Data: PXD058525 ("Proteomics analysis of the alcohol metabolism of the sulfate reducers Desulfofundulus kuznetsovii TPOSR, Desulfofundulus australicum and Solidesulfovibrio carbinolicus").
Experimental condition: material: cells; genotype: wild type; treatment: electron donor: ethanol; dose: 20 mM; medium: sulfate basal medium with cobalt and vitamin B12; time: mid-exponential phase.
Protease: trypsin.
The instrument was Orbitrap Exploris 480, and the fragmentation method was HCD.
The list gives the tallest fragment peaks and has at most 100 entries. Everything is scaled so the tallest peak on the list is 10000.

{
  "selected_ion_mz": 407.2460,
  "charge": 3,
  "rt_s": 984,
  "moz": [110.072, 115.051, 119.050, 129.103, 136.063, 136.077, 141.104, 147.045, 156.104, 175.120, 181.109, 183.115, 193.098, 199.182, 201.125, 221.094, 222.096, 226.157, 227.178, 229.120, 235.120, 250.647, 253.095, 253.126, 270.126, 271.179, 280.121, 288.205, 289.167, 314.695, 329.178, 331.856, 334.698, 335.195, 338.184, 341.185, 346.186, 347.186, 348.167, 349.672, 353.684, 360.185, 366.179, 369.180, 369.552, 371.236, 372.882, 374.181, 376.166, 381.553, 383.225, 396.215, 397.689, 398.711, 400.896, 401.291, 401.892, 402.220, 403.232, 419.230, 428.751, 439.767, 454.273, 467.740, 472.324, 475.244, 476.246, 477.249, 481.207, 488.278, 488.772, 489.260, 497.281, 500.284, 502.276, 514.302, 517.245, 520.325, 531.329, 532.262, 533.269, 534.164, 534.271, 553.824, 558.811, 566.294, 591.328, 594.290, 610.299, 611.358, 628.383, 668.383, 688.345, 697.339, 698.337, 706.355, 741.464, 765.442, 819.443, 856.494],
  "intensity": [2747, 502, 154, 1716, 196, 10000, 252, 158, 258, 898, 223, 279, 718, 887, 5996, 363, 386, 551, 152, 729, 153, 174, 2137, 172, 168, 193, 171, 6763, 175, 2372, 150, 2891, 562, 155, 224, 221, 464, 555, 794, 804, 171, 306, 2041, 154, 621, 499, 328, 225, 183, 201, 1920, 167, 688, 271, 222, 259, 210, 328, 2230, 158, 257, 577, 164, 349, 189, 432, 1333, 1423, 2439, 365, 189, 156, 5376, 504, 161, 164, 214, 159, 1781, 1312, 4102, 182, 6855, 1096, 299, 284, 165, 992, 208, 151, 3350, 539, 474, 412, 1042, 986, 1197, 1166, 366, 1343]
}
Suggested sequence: ILDLPHKDLR
Confidence: confident
Modifications: none; Molecular formula: C55H94N16O15; Intensity explained: 31%; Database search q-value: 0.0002; Measured neutral mass: 1218.716 Da; Order not shown by the fragments: none
Ions assigned:
110.072  Imm-H
175.120  y1
199.182  a2
227.178  b2
271.179  y2-NH3
288.205  y2
331.856  y8^3
334.698  y5^2
369.552  y9^3
383.225  y6^2
403.232  y3
439.767  y7^2
488.278  y8-H2O^2
488.772  y8-NH3^2
497.281  y8^2
514.302  y4-NH3
531.329  y4
553.824  y9^2
591.328  internal-PHKDL
668.383  y5
765.442  y6